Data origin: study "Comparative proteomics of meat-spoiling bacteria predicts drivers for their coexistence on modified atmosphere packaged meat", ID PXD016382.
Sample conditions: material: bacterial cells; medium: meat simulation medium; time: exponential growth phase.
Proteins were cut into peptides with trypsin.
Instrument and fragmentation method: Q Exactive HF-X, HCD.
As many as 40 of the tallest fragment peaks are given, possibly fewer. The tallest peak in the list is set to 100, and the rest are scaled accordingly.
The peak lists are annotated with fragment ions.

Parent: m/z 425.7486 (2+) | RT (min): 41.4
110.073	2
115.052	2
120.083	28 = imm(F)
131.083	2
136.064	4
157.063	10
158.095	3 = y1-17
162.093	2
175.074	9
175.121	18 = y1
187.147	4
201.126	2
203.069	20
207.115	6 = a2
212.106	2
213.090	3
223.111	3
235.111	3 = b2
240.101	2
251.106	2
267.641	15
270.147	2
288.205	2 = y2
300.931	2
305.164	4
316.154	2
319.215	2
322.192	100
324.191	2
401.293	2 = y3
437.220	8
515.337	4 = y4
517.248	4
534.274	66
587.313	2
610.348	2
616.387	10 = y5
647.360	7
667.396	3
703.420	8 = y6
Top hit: FSTNIIR (almost certain, 99%)
Formula: C38H63N11O11 | Calculated mass: 849.4709 Da | Precursor error: +13.9 ppm | Matched intensity: 23% | From protein: Beta-ketoacyl-[acyl-carrier-protein] synthase III (fabH, A0AB35FXZ3) | Position in protein: 273-279 | Observed mass: 849.483 Da
Probable co-eluting peptide: SDIPDFR, 2+, precursor 425.21. Ions: b2 (203.069) | b3 (316.154) | y2 (322.192) | y3 (437.220) | y4 (534.274) | y5 (647.360)